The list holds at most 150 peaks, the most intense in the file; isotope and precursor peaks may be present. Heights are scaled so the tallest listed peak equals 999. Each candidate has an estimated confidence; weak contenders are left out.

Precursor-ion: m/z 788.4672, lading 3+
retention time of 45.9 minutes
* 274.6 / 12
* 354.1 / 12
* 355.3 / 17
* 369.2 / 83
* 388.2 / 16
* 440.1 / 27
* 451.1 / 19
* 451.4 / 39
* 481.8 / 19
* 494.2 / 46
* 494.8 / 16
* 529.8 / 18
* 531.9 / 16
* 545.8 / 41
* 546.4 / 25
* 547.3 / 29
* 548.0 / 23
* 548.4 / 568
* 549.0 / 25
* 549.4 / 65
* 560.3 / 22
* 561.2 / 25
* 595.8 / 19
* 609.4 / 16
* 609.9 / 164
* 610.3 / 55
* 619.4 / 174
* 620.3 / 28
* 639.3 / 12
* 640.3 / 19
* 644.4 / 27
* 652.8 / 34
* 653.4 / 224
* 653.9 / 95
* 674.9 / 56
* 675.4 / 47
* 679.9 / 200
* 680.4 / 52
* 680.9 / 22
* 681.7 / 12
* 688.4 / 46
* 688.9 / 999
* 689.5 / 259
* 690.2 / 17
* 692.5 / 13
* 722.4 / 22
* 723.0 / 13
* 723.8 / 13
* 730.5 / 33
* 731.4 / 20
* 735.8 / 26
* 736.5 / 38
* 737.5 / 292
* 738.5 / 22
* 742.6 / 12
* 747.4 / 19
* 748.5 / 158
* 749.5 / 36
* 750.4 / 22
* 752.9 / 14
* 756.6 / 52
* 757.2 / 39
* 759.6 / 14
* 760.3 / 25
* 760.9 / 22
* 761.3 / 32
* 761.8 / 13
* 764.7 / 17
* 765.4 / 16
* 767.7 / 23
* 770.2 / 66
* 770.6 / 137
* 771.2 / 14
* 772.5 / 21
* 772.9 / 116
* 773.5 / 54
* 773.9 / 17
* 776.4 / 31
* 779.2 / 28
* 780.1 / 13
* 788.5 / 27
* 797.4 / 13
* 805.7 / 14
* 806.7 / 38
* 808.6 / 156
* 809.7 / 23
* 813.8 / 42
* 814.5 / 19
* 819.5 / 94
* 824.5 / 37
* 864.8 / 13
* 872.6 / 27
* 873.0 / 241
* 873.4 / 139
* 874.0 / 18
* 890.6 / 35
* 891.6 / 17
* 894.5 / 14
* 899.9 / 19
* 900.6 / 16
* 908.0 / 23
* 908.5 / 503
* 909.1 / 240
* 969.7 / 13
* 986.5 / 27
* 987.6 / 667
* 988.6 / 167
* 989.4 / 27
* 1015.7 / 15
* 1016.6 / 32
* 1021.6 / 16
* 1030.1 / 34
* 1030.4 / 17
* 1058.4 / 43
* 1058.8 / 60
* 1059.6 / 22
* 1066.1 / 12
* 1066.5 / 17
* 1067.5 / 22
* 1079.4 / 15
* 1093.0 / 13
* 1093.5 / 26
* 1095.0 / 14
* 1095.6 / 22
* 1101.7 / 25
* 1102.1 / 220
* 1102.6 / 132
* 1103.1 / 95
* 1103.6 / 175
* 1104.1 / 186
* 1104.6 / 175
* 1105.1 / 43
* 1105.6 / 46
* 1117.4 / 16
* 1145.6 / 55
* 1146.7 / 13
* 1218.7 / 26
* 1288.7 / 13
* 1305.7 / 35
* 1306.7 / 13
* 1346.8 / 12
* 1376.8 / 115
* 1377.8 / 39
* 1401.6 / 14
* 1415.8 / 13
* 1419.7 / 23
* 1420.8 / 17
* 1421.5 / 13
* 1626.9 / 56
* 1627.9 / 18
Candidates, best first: {"[+304.2071]-K[+304.2071]PQQQSAPAAEAPK[+304.2071]": "99%"}
PTMs: a TMTpro tag on the N-terminus, a TMTpro tag on K1 and a TMTpro tag on K14
Formula: C86[13C]21H178N22[15N]6O30
Monoisotopic mass: 2362.3790 Da
Precursor error: +0.3 ppm
Explained intensity: 55%
Bond coverage: 10 of 13
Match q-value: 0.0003
Protein's organism: Streptomyces formicae
Measured neutral mass: 2362.380 Da
Order not shown by the fragments: P2-Q5
Assigned peaks:
* 451.4 = y1 +K[+304.2071]
* 548.4 = y2 +P
* 619.4 = y3 +A
* 748.5 = y4 +E
* 819.5 = y5 +A
* 890.6 = y6 +A
* 987.6 = y7 +P
* 1145.6 = y9 +SA
* 1626.9 = y13
* 737.5 = b1 +[+304.2071]-K[+304.2071]
* 369.2 = b1++
* 1218.7 = b5
* 609.9 = b5++
* 1305.7 = b6 +S
* 653.4 = b6++
* 1376.8 = b7 +A
* 688.9 = b7++
* 772.9 = b9++ +PA
* 808.6 = b10++ +A
* 873.0 = b11++ +E
* 908.5 = b12++ +A
* 730.5 = y4-H2O
* 872.6 = y6-H2O
* 679.9 = b7-H2O++
* 806.7 = a2
* 620.3 = y3 isotope
* 731.4 = y4-H2O isotope
* 738.5 = b1 isotope
* 749.5 = y4 isotope
* 891.6 = y6 isotope
* 988.6 = y7 isotope
* 1146.7 = y9 isotope
* 1306.7 = b6 isotope
* 1377.8 = b7 isotope
* 1627.9 = y13 isotope

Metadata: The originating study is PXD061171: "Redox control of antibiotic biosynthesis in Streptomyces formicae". The material is from Streptomyces formicae. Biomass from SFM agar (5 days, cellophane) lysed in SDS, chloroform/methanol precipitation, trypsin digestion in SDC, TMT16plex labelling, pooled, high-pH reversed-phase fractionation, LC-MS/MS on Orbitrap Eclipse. Experimental condition: material: whole-cell biomass; medium: SFM agar; time: 5 days growth. The proteins underwent trypsin digestion. Instrument: Orbitrap Eclipse, CID. Expect fragment mass errors of up to 0.5 m/z.